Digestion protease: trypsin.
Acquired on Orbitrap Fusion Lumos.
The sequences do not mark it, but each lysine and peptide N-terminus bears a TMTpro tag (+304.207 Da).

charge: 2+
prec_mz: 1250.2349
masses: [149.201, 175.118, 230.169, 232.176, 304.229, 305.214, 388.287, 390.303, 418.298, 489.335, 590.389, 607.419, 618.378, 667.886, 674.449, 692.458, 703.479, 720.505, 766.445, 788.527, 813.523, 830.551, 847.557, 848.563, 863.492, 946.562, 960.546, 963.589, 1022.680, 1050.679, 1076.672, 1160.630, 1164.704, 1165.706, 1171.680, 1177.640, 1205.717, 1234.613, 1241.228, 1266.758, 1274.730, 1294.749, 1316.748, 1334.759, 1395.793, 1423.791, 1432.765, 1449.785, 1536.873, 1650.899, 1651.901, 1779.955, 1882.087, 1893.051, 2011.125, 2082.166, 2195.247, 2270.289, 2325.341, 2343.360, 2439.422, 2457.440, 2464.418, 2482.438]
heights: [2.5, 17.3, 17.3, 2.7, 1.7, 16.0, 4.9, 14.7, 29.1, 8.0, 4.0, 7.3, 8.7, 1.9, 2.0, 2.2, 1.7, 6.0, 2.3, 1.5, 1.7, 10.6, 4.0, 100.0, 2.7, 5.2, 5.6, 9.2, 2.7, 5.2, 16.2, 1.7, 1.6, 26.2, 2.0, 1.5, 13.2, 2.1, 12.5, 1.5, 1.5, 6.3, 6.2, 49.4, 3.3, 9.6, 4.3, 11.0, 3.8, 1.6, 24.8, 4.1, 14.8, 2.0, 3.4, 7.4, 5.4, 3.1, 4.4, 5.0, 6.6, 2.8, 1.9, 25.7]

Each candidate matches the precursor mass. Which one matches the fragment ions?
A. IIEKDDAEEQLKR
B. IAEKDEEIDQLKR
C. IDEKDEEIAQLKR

Choice B, IAEKDEEIDQLKR. The b and y ions that match come to 10 for A, 25 for B and 10 for C.

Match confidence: confident
Fragment assignments:
175.118 → y1
607.419 → y2
720.505 → y3
848.563 → y4
963.589 → y5
1076.672 → y6
1205.717 → y7
1334.759 → y8
667.886 → y8++
1449.785 → y9
1882.087 → y10
2011.125 → y11
2082.166 → y12
418.298 → b1
489.335 → b2
618.378 → b3
1050.679 → b4
1165.706 → b5
1294.749 → b6
1423.791 → b7
1536.873 → b8
1651.901 → b9
1779.955 → b10
1893.051 → b11
2325.341 → b12
703.479 → y3-NH3
830.551 → y4-H2O
946.562 → y5-NH3
1316.748 → y8-H2O
1432.765 → y9-NH3
390.303 → a1
590.389 → a3
1022.680 → a4
1266.758 → a6
1395.793 → a7
1241.228 → prec-H2O++
674.449 → int(QLK)
305.214 → intact tag